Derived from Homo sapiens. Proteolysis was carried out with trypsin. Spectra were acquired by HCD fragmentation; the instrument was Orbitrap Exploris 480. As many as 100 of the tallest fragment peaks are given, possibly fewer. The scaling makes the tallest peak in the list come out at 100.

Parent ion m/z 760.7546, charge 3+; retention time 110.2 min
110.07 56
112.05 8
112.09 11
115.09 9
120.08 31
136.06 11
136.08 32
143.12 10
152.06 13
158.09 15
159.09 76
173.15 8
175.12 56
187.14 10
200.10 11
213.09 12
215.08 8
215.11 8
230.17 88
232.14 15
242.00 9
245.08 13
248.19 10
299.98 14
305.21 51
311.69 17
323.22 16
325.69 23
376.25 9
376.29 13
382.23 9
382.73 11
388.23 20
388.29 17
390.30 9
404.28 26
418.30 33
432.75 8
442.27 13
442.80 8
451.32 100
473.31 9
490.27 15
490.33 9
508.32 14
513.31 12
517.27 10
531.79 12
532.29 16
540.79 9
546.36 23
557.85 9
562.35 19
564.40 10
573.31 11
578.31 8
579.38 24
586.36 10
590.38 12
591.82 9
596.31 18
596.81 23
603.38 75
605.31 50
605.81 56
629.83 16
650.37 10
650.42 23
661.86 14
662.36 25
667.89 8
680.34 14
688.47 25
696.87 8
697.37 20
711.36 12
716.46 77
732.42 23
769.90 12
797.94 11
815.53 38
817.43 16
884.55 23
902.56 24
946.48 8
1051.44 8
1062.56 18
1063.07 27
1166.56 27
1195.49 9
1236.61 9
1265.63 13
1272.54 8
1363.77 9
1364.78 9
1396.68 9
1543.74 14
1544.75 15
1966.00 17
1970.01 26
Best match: [+304.2071]-K[+304.2071]FMVGYEMLAQAQR (99%)
Mass error: +0.2 ppm; Cleavages seen: 10 of 13; Species: Homo sapiens; Measured neutral mass: 2279.242 Da; Order not shown by the fragments: A10-Q13
Assigned peaks:
175.12	y1
305.21	intact tag
136.08	Imm-Y
120.08	Imm-F
1166.56	y10
732.42	b7^2+
817.43	y7
1544.75	y13 13C
158.09	y1-NH3
1543.74	y13
508.32	b3^2+
1265.63	y11
112.09	Imm-R-NH3
573.31	y5
797.94	b8^2+
586.36	b5^2+
1396.68	y12
557.85	b4^2+
946.48	y8
442.80	b2^2+
667.89	b6^2+
Likely interfering peptide: [+304.2071]-HAHLTDTEIMTLVDETNMYEGVGR/4 at m/z 759.87, with y2 232.14, y4 388.23, b2 513.31, y5 517.27, b3 650.37, y6 680.34